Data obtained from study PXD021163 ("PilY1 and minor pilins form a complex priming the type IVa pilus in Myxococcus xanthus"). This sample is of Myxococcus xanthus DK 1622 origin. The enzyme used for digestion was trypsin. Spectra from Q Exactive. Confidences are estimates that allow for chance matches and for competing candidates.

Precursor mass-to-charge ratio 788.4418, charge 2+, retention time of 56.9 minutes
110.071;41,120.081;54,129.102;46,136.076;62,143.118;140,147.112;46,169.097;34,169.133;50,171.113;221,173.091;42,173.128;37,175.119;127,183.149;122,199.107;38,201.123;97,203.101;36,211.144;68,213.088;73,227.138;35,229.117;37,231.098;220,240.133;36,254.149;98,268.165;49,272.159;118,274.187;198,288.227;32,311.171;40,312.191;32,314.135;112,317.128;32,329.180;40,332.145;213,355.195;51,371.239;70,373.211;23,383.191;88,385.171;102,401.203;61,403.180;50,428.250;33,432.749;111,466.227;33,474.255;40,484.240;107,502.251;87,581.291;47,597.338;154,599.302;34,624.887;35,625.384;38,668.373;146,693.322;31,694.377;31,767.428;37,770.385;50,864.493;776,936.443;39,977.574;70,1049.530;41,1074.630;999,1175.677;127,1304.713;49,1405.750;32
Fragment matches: 175.119: y1 +R; 274.187: y2 +V; 371.239: y3 +P; 597.338: y5 +PE; 668.373: y6 +A; 864.493: y8 +PV; 432.749: y8++; 977.574: y9 +I; 1074.630: y10 +P; 1175.677: y11 +T; 1304.713: y12 +E; 1405.750: y13 +T; 171.113: b2 +AV; 272.159: b3 +T; 401.203: b4 +E; 502.251: b5 +T; 599.302: b6 +P; 254.149: b3-H2O; 383.191: b4-H2O; 484.240: b5-H2O; 581.291: b6-H2O; 694.377: b7-H2O; 143.118: a2; 373.211: a4; 474.255: a5; 169.097: int AP; 173.128: int VT-CO; 183.149: int PI-CO; 199.107: int TP; 201.123: int VT; 203.101: int TE-CO; 211.144: int PI; 213.088: int TE-H2O; 231.098: int TE; 268.165: int PVA; 312.191: int TPI; 314.135: int TET-H2O; 332.145: int TET
Interpretation: AVTETPIPVAPEPVR - secure
Modified residues: none; Monoisotopic mass: 1574.8668 Da; Precursor error: +1.4 ppm; Cleavages seen: 11 of 14; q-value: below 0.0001; Protein match: Ribonuclease R (rnr, Q1D4N8); Residues: 1041-1055; Organism: Myxococcus xanthus; Observed mass: 1574.869 Da